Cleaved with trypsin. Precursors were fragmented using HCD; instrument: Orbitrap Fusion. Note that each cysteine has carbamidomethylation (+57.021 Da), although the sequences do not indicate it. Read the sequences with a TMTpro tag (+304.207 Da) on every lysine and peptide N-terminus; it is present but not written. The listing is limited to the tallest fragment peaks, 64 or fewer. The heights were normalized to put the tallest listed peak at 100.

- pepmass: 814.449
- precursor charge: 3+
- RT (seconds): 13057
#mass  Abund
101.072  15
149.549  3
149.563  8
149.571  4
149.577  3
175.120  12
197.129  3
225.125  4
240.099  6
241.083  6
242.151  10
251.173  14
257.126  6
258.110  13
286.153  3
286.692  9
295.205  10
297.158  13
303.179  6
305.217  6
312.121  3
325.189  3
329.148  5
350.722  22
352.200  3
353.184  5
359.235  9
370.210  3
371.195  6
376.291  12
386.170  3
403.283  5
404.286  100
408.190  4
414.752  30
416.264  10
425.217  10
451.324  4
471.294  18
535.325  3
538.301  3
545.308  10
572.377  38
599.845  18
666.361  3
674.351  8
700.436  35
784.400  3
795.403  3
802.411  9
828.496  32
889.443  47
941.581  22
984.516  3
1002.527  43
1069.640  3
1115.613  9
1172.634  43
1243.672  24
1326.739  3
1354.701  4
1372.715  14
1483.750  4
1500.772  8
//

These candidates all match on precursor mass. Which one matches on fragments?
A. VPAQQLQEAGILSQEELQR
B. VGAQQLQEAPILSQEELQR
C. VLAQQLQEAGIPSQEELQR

A. b and y ions matched: 20 for A, 11 for B and 8 for C.

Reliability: high
Assignments: {"y1": 175.12, "y2": 303.18, "y3": 416.26, "y4": 545.31, "y5": 674.35, "y6": 802.41, "y7": 889.44, "y8": 1002.53, "y9": 1115.61, "y10": 1172.63, "y11": 1243.67, "y12": 1372.72, "y13": 1500.77, "b1": 404.29, "b3": 572.38, "b4": 700.44, "b5": 828.50, "b6": 941.58, "b7": 1069.64, "b10": 1326.74, "y2-NH3": 286.15, "y6-H2O": 784.40, "y8-H2O": 984.52, "y12-H2O": 1354.70, "y13-NH3": 1483.75, "a1": 376.29, "int QE-H2O": 240.10, "int QL": 242.15, "int QQ": 257.13, "int QE": 258.11, "int PAQ": 297.16, "int QEA": 329.15, "int LQE-H2O": 353.18, "int QQL": 370.21, "int LQE": 371.20, "int QEAG": 386.17, "int PAQQ": 425.22, "int PAQQL": 538.30, "int PAQQLQ": 666.36, "imm Q": 101.07, "intact tag": 305.22}